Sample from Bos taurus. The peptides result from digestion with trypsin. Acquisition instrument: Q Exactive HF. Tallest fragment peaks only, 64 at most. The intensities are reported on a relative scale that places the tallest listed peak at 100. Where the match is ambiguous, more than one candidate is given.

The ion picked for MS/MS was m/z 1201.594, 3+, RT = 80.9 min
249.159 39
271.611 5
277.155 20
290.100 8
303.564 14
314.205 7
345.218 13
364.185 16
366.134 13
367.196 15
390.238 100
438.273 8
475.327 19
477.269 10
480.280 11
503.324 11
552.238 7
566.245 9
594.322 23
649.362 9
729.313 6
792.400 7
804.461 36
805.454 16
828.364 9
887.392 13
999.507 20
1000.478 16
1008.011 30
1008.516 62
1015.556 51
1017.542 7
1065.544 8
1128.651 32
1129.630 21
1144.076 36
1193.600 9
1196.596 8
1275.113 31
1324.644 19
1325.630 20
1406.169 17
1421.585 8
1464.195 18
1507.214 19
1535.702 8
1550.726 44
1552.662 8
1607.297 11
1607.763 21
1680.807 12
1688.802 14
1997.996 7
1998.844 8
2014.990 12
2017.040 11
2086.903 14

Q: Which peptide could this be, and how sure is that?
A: LIYISSDYVFDGTNPPYREEDIPNPLNLYGK
Match confidence: 99%

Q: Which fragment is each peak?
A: 249.159 = int. IY-CO; 277.155 = int. IY; 290.100 = int. SSD; 364.185 = int. YIS; 367.196 = y3; 390.238 = b3; 438.273 = int. PLNL; 475.327 = a4; 477.269 = int. IYIS; 480.280 = y4; 503.324 = b4; 594.322 = y5; 649.362 = int. PNPLNL; 792.400 = b7; 804.461 = y7; 999.507 = y17-NH3++; 1008.011 = y17++; 1008.516 = y17++ isotope; 1015.556 = y9; 1128.651 = y10; 1144.076 = y20++; 1275.113 = y22++; 1324.644 = y23++; 1406.169 = y24++; 1507.214 = y26++; 1550.726 = y27++; 1688.802 = y29++; 1997.996 = y17-NH3; 2014.990 = y17

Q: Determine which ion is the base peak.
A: The annotation at m/z 390.238 is b3, which stands for the first 3 residues (LIY), charge 1+.

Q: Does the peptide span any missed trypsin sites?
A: 1 left uncut: after R18.

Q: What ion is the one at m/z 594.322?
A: The peak at m/z 594.322 is the ion y5, which here means the last 5 residues (NLYGK), charge 1+.

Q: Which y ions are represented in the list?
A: y3, y4, y5, y7, y9, y10, y17, y20, y22, y23, y24, y26, y27 and y29.